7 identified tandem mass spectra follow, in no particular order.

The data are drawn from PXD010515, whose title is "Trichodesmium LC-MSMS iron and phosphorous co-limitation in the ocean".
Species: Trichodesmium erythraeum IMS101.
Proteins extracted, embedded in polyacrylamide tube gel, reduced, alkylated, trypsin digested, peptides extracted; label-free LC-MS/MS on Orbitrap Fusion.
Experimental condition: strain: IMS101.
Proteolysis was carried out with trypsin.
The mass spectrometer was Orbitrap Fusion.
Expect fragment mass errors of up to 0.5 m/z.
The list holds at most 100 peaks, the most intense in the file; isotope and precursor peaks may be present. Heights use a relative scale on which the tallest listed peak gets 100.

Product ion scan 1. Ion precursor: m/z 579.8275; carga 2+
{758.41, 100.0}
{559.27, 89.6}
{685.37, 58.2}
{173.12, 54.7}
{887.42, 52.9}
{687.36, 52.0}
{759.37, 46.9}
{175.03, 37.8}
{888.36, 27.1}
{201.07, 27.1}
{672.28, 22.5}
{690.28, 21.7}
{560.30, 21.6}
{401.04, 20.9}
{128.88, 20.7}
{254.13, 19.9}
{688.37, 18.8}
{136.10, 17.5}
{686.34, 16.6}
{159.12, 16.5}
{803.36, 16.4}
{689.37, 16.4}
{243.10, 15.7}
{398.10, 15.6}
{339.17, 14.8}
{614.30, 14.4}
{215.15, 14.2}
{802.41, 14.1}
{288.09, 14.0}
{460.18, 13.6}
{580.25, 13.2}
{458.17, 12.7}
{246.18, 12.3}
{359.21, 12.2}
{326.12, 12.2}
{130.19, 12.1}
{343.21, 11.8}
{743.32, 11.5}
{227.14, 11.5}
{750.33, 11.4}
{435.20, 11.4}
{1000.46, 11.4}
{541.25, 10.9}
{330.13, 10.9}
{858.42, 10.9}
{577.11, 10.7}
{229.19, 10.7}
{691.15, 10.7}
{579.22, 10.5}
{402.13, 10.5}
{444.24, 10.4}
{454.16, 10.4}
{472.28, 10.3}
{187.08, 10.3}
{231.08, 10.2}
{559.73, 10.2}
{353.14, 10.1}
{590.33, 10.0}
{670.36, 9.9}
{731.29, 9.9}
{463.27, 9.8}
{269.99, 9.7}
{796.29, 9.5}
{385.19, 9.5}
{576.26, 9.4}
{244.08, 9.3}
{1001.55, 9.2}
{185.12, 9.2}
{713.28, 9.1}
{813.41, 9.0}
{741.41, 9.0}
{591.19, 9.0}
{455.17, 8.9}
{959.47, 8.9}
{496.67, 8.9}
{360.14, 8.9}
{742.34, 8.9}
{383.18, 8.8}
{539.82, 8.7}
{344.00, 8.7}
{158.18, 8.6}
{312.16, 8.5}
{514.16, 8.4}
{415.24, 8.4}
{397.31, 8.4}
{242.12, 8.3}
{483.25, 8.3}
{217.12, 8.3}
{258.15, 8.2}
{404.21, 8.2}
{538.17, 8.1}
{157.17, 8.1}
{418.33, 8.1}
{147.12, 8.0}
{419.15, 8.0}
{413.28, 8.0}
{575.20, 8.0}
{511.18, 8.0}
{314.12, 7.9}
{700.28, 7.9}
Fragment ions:
  175.03 y1
  246.18 y2
  359.21 y3
  472.28 y4
  559.27 y5
  687.36 y6
  758.41 y7
  887.42 y8
  1000.46 y9
  159.12 b2
  541.25 y5-H2O
  741.41 y7-NH3
  254.13 b3-H2O
  383.18 b4-H2O
  454.16 b5-H2O or y4-H2O
  688.37 y6 isotope
  759.37 y7 isotope
  888.36 y8 isotope
  1001.55 y9 isotope
Proposed peptides:
* ASLEAQSILAR [0.99]
Molecular formula: C49H87N15O17
Intensity explained: 35%
Cleavages seen: 9 of 10
Taxon: Trichodesmium erythraeum
Neutral mass: 1157.640 Da
Order not fixed by the main ion series: A1-S2

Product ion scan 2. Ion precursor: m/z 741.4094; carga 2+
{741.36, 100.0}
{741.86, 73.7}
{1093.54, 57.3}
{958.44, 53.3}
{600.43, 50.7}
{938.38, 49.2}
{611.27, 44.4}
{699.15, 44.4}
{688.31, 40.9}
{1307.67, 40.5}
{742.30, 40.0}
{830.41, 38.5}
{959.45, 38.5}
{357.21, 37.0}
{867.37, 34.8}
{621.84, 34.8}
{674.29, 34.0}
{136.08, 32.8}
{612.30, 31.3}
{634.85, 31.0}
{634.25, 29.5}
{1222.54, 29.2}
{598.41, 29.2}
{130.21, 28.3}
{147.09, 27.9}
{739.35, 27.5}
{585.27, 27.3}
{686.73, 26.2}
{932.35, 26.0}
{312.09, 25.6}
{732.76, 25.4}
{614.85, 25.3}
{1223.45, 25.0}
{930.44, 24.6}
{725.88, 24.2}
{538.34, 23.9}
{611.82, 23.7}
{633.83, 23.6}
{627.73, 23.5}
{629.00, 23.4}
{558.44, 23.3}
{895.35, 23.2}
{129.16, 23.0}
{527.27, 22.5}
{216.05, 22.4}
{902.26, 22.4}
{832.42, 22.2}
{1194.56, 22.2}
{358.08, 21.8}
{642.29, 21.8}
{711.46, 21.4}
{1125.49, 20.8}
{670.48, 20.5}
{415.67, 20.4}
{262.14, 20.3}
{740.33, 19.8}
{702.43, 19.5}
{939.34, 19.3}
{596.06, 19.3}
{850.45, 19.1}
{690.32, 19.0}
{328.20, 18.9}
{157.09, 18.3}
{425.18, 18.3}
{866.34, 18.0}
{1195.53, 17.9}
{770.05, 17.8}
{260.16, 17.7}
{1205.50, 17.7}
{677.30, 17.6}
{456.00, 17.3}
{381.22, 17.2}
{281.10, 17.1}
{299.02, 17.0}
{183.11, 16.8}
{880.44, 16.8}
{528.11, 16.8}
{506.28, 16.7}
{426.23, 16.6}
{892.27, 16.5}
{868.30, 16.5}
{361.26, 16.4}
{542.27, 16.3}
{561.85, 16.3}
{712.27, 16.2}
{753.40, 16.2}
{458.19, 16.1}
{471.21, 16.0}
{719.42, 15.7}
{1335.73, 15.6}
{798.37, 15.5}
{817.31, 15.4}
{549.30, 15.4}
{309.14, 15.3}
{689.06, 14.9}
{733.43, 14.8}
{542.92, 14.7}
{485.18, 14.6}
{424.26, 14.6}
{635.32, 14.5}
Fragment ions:
  147.09 y1
  260.16 y2
  361.26 y3
  1125.49 y9
  357.21 b3
  702.43 b6
  830.41 b7
  958.44 b8
  1222.54 b10
  1335.73 b11
  506.28 y4-H2O
  183.11 b2-H2O
  732.76 precursor-H2O++
  136.08 Imm-Y
  959.45 b8 isotope
  1223.45 b10 isotope
Proposed peptides:
* TVRPFTQQYTLK [0.99]
Molecular formula: C68H108N18O19
Intensity explained: 17%
Cleavages seen: 7 of 11
Taxon: Trichodesmium erythraeum
Neutral mass: 1480.804 Da
Order not fixed by the main ion series: T1-R3, P4-T6

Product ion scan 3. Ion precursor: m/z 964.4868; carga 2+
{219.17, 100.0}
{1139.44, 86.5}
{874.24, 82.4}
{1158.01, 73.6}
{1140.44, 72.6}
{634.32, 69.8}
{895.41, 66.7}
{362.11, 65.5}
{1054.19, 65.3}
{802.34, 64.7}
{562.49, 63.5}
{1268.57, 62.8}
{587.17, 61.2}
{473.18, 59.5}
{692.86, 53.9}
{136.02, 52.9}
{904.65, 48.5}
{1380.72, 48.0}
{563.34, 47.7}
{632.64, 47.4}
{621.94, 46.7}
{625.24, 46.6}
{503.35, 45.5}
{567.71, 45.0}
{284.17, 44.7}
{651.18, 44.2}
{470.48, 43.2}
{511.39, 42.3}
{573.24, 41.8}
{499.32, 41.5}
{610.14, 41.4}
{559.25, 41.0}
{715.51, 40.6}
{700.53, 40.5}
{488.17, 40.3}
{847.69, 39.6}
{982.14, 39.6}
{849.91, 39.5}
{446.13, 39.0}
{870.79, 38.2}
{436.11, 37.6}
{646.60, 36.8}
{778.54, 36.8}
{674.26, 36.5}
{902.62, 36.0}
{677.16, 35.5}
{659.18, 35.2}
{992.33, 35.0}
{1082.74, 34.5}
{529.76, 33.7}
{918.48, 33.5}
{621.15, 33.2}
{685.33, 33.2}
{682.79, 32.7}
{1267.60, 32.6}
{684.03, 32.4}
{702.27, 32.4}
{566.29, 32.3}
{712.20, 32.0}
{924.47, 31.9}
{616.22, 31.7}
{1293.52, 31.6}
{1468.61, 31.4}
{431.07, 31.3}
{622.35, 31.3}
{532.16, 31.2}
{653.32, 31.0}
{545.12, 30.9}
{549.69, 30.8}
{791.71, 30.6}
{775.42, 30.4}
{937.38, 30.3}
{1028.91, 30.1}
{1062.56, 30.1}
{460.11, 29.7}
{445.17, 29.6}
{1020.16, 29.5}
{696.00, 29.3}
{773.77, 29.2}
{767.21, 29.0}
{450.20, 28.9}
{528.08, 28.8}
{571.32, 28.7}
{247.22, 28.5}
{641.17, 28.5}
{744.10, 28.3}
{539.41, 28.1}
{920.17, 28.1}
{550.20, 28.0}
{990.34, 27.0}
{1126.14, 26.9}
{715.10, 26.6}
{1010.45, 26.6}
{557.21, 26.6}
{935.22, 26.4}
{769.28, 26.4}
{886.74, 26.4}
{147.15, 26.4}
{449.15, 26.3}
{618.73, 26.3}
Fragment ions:
  147.15 y1
  895.41 y9
  1010.45 y10
  1139.44 y11
  1267.60 y12
  634.32 y12++
  1380.72 y13
  247.22 b2
  362.11 b3
  918.48 b8
  219.17 a2
  136.02 Imm-Y
  1140.44 y11 isotope
Proposed peptides:
* FVDVSLKEDTVAEGGYAK [0.98]
Molecular formula: C86H134N20O30
Intensity explained: 18%
Cleavages seen: 8 of 17
Taxon: Trichodesmium erythraeum
Neutral mass: 1926.959 Da
Order not fixed by the main ion series: F1-V2, V4-S5, T10-A17

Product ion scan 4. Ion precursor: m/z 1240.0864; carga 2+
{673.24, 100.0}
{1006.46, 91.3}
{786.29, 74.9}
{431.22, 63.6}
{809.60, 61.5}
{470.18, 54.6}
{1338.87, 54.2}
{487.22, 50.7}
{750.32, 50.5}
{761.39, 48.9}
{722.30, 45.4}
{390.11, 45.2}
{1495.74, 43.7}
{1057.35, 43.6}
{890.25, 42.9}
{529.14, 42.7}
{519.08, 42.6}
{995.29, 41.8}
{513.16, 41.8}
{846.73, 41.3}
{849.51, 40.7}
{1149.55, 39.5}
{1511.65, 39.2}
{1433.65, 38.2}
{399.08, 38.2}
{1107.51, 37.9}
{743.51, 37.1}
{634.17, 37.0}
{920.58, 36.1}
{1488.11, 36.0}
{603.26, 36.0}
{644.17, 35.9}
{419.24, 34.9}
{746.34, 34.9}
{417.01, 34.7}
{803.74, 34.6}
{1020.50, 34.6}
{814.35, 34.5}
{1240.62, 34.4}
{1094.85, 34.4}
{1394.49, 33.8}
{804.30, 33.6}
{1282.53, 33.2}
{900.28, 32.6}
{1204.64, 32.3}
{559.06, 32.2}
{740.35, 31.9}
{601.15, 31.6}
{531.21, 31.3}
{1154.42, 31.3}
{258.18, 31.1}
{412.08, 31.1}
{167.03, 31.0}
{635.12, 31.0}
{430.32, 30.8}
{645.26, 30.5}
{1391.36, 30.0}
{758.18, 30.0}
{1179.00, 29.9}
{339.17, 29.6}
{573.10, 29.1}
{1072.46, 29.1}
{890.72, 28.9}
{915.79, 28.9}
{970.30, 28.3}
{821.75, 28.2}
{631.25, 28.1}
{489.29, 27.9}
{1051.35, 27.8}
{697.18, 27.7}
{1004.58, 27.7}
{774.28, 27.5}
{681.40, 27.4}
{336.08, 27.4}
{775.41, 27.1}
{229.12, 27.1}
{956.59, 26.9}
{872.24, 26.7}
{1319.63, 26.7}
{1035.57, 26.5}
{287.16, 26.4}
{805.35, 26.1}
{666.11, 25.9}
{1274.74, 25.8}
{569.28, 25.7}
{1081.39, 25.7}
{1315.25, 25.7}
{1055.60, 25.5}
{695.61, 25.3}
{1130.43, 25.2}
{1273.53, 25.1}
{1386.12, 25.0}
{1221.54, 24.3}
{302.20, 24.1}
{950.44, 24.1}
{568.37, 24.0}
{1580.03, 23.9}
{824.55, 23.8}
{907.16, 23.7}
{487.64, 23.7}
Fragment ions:
  419.24 y4
  761.39 y7
  1006.46 y10
  1107.51 y11
  1433.65 y14
  302.20 b3
  430.32 b5
  531.21 b6
  804.30 b8
  1273.53 b12
  412.08 b5-H2O
  513.16 b6-H2O
  673.24 b7-H2O
  786.29 b8-H2O
Proposed peptides:
* DGEGATC(+57.02)LIEVQVTGTSNEVSANK [0.90]
Molecular formula: C100H167N29O42S
Intensity explained: 18%
Cleavages seen: 10 of 23
Taxon: Trichodesmium erythraeum
Neutral mass: 2478.158 Da
Order not fixed by the main ion series: D1-E3, G4-A5, C7-L8, I9-E10, V11-Q12, G15-S17, N18-V20, S21-K24

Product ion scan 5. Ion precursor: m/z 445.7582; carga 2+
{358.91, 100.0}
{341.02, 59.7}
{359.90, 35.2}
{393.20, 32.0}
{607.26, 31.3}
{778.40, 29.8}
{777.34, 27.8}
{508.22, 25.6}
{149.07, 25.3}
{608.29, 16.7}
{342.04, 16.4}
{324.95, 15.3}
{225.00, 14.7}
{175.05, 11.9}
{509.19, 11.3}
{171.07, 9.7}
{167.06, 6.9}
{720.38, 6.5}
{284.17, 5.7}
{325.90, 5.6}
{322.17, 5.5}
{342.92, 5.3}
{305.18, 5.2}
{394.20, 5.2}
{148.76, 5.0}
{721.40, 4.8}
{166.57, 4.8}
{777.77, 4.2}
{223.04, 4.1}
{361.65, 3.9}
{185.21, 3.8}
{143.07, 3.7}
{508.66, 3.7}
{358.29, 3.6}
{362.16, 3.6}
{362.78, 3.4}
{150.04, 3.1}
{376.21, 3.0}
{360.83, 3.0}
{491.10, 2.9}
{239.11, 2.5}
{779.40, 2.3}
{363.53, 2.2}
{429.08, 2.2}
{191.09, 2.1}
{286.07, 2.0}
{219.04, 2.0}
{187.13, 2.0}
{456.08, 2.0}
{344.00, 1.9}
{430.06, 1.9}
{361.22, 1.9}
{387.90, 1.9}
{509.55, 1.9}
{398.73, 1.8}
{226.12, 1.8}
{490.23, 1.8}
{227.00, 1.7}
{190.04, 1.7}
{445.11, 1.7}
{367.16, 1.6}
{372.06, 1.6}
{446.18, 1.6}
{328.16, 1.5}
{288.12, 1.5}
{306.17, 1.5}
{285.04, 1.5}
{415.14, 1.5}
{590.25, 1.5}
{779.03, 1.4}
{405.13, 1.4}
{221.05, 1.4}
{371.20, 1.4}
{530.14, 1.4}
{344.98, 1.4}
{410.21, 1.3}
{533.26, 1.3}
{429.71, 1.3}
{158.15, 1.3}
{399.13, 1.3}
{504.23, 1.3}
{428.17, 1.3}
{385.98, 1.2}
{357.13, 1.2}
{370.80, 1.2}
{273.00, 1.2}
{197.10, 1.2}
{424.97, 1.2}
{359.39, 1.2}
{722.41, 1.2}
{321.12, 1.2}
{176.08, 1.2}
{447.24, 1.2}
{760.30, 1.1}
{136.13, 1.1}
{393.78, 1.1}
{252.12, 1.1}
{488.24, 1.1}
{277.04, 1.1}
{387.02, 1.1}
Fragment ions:
  175.05 y1
  322.17 y2
  393.20 y3
  508.22 y4
  607.26 y5
  720.38 y6
  777.34 y7
  171.07 b2
  284.17 b3
  305.18 y2-NH3
  376.21 y3-NH3
  491.10 y4-NH3
  143.07 a2
  608.29 y5 isotope
Proposed peptides:
* LGLVDAFR [0.99]
Molecular formula: C41H67N11O11
Intensity explained: 28%
Cleavages seen: 7 of 7
Taxon: Trichodesmium erythraeum
Neutral mass: 889.502 Da
Order not fixed by the main ion series: none

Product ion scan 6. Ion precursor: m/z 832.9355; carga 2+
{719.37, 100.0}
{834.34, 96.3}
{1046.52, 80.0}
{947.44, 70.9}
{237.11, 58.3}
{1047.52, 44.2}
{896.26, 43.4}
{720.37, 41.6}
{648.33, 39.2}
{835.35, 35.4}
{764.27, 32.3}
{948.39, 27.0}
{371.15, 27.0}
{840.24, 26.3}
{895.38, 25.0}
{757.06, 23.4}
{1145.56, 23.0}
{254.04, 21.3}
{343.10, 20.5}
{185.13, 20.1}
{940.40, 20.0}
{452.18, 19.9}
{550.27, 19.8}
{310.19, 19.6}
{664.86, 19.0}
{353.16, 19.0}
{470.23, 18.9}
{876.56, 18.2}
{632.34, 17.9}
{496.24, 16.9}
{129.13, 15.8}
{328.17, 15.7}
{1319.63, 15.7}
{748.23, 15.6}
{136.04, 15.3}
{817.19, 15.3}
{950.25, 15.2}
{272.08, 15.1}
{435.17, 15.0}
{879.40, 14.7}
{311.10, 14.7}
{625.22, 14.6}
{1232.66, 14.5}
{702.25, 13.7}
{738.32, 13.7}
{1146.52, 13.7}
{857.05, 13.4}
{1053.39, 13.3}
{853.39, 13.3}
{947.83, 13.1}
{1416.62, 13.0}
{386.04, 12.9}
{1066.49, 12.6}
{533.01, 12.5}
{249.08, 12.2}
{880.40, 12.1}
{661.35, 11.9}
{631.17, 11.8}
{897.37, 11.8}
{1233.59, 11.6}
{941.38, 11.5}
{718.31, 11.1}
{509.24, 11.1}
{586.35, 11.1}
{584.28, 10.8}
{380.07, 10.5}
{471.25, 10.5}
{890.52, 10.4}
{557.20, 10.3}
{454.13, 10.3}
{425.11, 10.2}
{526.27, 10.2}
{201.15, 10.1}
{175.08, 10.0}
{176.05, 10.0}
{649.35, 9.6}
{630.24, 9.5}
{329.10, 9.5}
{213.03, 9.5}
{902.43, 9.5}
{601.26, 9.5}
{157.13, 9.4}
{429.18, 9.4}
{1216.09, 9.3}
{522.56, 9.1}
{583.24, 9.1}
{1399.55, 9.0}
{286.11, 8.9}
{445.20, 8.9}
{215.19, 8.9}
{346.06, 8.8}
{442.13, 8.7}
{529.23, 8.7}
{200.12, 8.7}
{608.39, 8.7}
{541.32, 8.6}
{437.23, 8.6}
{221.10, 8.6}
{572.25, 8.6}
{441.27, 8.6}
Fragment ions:
  175.08 y1
  452.18 y3
  648.33 y5
  719.37 y6
  947.44 y8
  1046.52 y9
  1145.56 y10
  1232.66 y11
  1319.63 y12
  1416.62 y13
  249.08 b2
  346.06 b3
  718.31 b7
  435.17 y3-NH3
  328.17 b3-H2O
  601.26 b6-H2O
  221.10 a2
  136.04 Imm-Y
  649.35 y5 isotope
  720.37 y6 isotope
  1047.52 y9 isotope
  1146.52 y10 isotope
  1233.59 y11 isotope
Proposed peptides:
* FTPSSVVIDAPVNYR [0.99]
Molecular formula: C76H117N19O23
Intensity explained: 33%
Cleavages seen: 10 of 14
Taxon: Trichodesmium erythraeum
Neutral mass: 1663.856 Da
Order not fixed by the main ion series: F1-T2, I8-D9, P11-V12, N13-Y14

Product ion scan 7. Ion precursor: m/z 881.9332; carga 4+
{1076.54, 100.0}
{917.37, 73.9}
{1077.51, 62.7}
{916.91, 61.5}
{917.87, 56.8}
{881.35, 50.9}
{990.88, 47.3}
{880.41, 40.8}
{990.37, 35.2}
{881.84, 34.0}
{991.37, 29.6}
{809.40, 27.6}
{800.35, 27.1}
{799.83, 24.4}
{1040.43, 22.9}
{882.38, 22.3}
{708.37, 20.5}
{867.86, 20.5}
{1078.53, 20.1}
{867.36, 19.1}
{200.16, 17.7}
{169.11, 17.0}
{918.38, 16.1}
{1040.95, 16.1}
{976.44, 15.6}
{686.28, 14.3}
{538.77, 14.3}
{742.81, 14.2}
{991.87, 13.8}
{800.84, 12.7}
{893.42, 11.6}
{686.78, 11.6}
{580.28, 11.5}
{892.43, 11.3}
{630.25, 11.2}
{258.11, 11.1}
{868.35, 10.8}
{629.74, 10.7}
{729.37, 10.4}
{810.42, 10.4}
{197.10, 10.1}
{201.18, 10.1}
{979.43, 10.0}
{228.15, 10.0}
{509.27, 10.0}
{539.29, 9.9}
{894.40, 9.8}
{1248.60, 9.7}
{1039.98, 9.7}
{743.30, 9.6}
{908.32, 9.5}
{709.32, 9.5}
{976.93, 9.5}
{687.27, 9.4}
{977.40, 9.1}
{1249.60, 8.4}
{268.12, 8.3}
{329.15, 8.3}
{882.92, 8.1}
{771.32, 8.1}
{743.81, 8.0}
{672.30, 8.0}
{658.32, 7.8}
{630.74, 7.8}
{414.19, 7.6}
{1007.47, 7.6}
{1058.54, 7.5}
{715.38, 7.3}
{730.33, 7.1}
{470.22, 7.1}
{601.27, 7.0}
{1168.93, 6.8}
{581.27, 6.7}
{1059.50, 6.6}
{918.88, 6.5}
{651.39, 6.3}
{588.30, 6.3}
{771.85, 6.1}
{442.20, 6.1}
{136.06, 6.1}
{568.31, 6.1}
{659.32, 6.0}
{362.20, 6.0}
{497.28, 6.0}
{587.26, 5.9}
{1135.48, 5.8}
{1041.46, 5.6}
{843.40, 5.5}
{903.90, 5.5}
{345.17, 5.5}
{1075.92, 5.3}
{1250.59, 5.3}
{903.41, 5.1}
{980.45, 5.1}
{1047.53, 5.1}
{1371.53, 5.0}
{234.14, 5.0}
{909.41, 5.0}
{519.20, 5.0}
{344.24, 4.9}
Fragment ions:
  234.14 y2
  362.20 y3
  509.27 y4
  580.28 y5
  651.39 y6
  708.37 y7
  809.40 y8
  979.43 y10
  1076.54 y11
  538.77 y11++
  470.22 b5
  601.27 b6
  1007.47 b10
  629.74 b12++
  1371.53 b13
  686.28 b13++
  742.81 b14++
  771.32 b15++
  799.83 b16++
  917.37 b18++
  990.88 b19++
  1040.43 b20++
  344.24 y3-H2O
  345.17 y3-NH3
  1058.54 y11-H2O
  442.20 a5
  136.06 Imm-Y
  709.32 y7 isotope
  810.42 y8 isotope
  980.45 y10 isotope
Proposed peptides:
* GGSMHMFSATHNLLGGYAFVAEGIPVATGAAFQSK [0.99]
Molecular formula: C158H238N42O46S2
Intensity explained: 34%
Cleavages seen: 20 of 34
Taxon: Trichodesmium erythraeum
Neutral mass: 3523.704 Da
Order not fixed by the main ion series: G1-H5, F7-T10, H11-N12, Y17-A18, A21-I24, V26-A27, S34-K35